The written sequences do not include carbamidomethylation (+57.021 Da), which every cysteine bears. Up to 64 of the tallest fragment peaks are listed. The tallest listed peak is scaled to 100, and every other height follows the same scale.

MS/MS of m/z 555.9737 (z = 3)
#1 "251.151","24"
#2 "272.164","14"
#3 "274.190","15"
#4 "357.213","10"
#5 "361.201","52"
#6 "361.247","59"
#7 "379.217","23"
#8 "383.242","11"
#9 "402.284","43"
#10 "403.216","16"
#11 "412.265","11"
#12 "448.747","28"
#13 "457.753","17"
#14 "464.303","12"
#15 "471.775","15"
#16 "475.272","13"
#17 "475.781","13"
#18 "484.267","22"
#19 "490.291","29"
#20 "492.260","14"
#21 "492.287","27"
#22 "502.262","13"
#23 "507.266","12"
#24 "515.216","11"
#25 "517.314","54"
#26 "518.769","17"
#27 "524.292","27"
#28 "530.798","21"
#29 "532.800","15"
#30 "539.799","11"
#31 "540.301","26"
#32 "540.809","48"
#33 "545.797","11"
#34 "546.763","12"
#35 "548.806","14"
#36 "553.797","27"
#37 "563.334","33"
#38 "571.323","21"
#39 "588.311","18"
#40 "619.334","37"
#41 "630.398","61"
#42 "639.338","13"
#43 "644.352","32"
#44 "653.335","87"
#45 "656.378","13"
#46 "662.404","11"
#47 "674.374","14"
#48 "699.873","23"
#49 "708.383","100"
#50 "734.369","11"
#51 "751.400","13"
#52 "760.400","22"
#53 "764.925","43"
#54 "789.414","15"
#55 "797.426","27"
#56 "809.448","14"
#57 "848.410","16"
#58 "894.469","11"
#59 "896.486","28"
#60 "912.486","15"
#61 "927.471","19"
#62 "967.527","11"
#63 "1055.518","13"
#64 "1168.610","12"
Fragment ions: 361.247: y3, 490.291: y4, 619.334: y5, 848.410: y7, 644.352: y11^2, 708.383: y12^2, 764.925: y13^2, 251.151: b2, 563.334: b5, 662.404: b6, 524.292: b9^2, 653.335: b11^2, 760.400: b13^2, 699.873: y12-NH3^2, 361.201: b3-H2O, 475.272: b4-NH3, 751.400: b13-H2O^2
Best match: HIQLAVRNDEELTK - 99%
Formula: C71H120N22O24
Monoisotopic mass: 1664.8846 Da
Explained intensity: 41%
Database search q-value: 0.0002
Protein's organism: Hordeum vulgare
Precursor neutral mass: 1664.899 Da
Order not shown by the fragments: L4-A5, N8-D9, L12-T13

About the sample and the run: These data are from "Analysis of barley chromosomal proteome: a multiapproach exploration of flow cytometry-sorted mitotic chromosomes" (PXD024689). Source organism: Hordeum vulgare. Formaldehyde-fixed flow-sorted chromosomes were decrosslinked by heat, DNA digested by nuclease, proteins digested with trypsin in-gel or in-solution, peptides fractionated by SCX or reversed-phase microgradient, then nanoLC-MS/MS on a maXis UHR-Q-TOF, top-5 data-dependent CID. The sample: strain: Morex. The enzyme used for digestion was trypsin. These spectra were measured on maXis.